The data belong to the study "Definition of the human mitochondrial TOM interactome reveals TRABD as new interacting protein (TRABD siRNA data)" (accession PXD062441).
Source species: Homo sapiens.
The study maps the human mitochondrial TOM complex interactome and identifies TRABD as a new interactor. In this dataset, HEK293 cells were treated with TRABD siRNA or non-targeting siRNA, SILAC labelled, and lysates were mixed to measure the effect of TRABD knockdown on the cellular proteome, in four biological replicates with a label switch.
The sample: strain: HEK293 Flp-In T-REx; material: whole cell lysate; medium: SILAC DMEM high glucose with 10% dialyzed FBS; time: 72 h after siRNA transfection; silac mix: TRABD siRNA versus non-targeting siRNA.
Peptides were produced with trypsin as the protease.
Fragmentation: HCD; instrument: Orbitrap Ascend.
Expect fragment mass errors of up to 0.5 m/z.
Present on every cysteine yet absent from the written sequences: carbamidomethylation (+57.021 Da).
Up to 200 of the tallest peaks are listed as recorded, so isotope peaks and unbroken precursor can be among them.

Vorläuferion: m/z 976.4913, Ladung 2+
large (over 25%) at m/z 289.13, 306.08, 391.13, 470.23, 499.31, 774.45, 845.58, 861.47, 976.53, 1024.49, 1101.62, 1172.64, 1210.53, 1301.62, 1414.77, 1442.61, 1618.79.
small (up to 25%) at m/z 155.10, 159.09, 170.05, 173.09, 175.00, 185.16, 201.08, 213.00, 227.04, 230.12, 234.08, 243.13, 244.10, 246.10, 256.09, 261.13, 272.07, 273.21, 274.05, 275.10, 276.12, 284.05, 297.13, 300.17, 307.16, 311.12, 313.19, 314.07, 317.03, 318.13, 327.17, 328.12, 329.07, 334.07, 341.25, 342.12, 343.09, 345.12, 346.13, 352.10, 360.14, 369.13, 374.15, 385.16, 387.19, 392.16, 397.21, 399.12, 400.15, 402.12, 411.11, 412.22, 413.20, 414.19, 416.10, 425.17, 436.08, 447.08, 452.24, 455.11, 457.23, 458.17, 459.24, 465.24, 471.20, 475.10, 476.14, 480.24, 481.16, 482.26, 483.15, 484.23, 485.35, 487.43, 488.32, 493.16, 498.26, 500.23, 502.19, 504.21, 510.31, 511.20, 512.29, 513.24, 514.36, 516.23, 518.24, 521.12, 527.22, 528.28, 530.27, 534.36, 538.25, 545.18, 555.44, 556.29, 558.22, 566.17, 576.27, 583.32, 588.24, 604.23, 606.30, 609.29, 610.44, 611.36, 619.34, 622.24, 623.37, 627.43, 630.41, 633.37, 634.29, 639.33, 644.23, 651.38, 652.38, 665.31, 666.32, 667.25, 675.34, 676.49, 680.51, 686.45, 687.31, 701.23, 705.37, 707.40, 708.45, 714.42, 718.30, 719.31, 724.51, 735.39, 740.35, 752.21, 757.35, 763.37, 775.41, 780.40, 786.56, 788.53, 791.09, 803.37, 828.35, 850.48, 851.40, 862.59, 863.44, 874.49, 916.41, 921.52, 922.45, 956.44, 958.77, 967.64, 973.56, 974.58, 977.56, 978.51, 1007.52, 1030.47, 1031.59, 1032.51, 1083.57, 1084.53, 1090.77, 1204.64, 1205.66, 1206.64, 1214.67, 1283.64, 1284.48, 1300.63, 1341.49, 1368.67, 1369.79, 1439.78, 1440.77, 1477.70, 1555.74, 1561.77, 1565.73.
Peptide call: WFGFLEAQQAFQSVGTK(+8)
Confidence in the match: 99%
Mods: a heavy SILAC label on K17
Calculated mass: 1950.9719 Da
Error: -2.0 ppm
Intensity explained: 29%
Bond coverage: 14 of 16
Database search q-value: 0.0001
Peak labels: y1 155.10 | a2 306.08 | y3 313.19 | b3 391.13 | b3 13C 392.16 | y4 412.22 | y5-NH3 482.26 | y9(2+) 487.43 | y5 499.31 | y5 13C 500.23 | a4 510.31 | b4 538.25 | y6 627.43 | b5-H2O 633.37 | b5 651.38 | b5 13C 652.38 | y7 774.45 | y7 13C 775.41 | b6 780.40 | y8 845.58 | b7 851.40 | y16-H2O(2+) 874.49 | precursor-H2O(2+) 967.64 | y9 973.56 | y9 13C 974.58 | y10-H2O 1083.57 | y10-NH3 1084.53 | y10 1101.62 | y11 1172.64 | y12-H2O 1283.64 | y12-H2O 13C 1284.48 | y12 1301.62 | y13 1414.77 | y14 1561.77 | y15 1618.79